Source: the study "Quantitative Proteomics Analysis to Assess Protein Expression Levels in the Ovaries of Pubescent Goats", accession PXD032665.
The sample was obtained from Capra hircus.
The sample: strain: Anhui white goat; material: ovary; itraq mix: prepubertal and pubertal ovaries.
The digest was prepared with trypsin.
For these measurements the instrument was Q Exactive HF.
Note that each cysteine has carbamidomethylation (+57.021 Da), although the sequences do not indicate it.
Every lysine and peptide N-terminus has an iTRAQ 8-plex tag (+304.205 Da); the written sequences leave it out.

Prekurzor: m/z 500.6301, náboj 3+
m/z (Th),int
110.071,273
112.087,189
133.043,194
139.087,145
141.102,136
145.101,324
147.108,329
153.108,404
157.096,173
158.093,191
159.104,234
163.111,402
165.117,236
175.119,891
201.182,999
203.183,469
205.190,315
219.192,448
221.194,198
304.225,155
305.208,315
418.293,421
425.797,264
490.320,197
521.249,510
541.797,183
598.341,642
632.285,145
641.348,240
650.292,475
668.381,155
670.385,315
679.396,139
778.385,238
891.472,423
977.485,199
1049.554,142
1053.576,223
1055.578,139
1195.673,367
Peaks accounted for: {"175.119": "y1", "521.249": "y4", "650.292": "y5", "541.797": "y6++", "418.293": "b1", "425.797": "b2++", "490.320": "b3++", "158.093": "y1-NH3", "632.285": "y5-H2O", "112.087": "Imm-R-NH3", "133.043": "Imm-C(cam)", "305.208": "intact tag"}
Best match: LKESCVR 0.99
Modifications: only the fixed ones
Monoisotopic mass: 1498.8751 Da
Precursor mass error: -4.4 ppm
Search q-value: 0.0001
Neutral mass: 1498.868 Da
Order not fixed by the main ion series: S4-V6